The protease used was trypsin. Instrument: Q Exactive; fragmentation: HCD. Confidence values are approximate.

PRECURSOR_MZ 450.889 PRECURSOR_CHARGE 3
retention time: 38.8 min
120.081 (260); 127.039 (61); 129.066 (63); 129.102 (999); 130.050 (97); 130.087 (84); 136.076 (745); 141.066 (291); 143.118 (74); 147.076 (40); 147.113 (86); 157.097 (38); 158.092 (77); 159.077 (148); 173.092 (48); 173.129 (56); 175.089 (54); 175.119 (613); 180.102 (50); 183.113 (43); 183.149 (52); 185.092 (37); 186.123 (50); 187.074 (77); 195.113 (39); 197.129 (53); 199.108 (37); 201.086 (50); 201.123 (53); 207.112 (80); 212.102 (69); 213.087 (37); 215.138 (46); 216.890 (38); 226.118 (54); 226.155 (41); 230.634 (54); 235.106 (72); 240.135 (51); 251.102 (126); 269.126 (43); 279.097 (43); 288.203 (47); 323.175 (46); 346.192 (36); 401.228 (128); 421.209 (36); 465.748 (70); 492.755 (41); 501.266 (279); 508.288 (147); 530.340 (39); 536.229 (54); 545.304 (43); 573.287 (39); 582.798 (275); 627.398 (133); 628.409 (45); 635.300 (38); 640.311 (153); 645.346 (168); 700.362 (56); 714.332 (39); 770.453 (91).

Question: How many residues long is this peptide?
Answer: The peptide is 11 residues long.

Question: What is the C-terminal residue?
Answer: Arginine (R)

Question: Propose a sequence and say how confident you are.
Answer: ADYAERHGYIR 99%

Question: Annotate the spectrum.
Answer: 136.076 = imm Y, 158.092 = y_1-NH3, 159.077 = a_2, 173.092 = int(AE-CO), 175.119 = y_1, 201.086 = int(AE), 207.112 = int(YA-CO), 235.106 = int(YA), 251.102 = int(DY-CO), 279.097 = int(DY), 288.203 = y_2, 323.175 = y_5++, 401.228 = y_6++, 465.748 = y_7++, 492.755 = y_8-NH3++, 501.266 = y_8++, 508.288 = y_4, 582.798 = y_9++, 640.311 = y_10++, 645.346 = y_5